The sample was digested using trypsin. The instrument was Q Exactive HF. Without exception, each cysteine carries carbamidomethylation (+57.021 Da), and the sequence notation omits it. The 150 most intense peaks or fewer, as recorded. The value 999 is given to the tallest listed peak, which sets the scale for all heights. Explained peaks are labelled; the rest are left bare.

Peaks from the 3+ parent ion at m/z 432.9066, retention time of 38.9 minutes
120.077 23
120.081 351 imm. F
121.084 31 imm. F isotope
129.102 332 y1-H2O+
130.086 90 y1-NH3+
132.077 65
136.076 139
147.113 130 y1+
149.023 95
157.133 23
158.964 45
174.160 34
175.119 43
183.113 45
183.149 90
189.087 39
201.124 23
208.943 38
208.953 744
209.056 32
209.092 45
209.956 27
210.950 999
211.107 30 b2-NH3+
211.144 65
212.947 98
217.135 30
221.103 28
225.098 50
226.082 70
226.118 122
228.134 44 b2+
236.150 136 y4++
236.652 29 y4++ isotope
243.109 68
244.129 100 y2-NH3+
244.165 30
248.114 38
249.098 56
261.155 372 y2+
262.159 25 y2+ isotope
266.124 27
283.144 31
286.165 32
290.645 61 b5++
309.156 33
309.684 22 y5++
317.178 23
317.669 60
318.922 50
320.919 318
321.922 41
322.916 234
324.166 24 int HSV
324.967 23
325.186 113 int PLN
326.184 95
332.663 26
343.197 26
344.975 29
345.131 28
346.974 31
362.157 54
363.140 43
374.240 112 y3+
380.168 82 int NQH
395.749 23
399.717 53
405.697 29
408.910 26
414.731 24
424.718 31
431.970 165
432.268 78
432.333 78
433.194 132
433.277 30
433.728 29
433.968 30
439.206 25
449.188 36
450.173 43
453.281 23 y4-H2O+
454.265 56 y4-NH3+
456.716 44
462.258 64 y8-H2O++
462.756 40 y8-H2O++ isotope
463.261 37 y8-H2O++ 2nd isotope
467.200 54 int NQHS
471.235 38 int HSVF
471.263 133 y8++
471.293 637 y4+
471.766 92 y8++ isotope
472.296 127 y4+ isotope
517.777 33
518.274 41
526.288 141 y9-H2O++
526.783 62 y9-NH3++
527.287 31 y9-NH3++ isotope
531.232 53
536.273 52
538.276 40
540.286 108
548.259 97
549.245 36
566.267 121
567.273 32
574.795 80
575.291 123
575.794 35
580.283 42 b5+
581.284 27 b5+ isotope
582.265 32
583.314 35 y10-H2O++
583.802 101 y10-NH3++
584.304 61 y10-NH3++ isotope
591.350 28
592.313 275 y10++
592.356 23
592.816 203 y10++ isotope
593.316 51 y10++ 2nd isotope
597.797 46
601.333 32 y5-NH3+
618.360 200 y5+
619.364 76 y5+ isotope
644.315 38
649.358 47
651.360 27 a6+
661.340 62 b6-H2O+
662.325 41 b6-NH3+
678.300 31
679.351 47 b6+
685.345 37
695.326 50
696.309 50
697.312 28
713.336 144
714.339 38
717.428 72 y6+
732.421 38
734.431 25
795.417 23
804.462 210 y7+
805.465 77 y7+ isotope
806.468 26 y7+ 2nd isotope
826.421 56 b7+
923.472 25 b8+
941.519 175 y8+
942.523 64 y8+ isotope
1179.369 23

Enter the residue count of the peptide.
Number of residues: 11.

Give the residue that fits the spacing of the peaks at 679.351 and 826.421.
It works out to 147.070, which fits phenylalanine (F) (residue mass 147.068).

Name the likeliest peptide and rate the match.
INQHSVFPLNK
Certainty: very high, 99%

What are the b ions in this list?
b2, b5, b6, b7 and b8.

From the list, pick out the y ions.
y1, y2, y3, y4, y5, y6, y7, y8 and y10.

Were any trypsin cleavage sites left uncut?
None.